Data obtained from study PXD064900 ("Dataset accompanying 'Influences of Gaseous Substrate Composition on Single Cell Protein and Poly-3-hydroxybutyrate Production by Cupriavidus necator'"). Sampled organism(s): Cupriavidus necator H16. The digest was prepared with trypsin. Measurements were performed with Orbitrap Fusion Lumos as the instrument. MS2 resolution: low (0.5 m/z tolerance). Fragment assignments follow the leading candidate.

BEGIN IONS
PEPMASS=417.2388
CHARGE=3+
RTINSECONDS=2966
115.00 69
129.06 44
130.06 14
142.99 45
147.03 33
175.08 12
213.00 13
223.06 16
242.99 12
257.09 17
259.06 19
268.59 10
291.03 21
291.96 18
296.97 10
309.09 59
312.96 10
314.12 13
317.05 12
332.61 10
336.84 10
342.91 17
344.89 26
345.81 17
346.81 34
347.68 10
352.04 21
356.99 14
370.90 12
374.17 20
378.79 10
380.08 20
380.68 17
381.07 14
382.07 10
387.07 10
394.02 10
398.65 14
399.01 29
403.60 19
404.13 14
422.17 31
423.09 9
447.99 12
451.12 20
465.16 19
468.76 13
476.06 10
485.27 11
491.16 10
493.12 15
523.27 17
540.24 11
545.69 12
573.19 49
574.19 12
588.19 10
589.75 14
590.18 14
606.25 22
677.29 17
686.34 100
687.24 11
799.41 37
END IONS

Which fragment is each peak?
y1 (147.03), y3 (374.17), y5 (573.19), y6 (686.34), y7 (799.41), y8^2+ (468.76), y11^2+ (589.75), b2 (142.99), b4 (314.12), b5 (451.12), b7 (677.29), y1-H2O (129.06), a2 (115.00), y5 isotope (574.19), y6 isotope (687.24)

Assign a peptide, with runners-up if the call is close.
AAGNHIIAQNLK, probability 99%

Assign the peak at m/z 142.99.
m/z 142.99 represents b2, namely the first 2 residues (AA), charge 1+.